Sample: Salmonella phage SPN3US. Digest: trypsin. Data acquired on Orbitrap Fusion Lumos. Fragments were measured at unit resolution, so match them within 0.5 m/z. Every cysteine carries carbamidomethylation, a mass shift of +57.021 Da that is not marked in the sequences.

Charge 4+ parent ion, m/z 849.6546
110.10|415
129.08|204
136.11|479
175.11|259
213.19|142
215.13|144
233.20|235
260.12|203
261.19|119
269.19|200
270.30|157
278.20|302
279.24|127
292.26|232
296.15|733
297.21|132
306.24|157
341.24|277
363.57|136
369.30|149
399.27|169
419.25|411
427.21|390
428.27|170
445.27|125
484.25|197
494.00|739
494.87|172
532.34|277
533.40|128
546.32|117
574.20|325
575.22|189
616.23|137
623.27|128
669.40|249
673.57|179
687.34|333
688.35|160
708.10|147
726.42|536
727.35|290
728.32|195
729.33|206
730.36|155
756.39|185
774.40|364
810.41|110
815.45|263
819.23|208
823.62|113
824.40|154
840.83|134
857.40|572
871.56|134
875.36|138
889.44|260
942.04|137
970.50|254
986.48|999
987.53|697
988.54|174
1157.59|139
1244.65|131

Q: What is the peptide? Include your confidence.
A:
- ASHMFLSPDKDGQMTIYQTSGNPYGHIIMR - 99%

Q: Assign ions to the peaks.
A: Imm-H 110.10; Imm-Y 136.11; y1 175.11; b3-H2O 278.20; b3 296.15; y2 306.24; y3 419.25; b4 427.21; y7(2+) 445.27; b9(2+) or y8(2+) 494.00; y4 532.34; y4 M+1 533.40; b5 574.20; y5 669.40; y12(2+) 673.57; b6 687.34; b6 M+1 688.35; b13(2+) 708.10; y6 726.42; y6 M+1 727.35; b7-H2O 756.39; b7 774.40; y15(2+) 875.36; y7 889.44; b9 or y8 986.48; y10 1157.59; y11 1244.65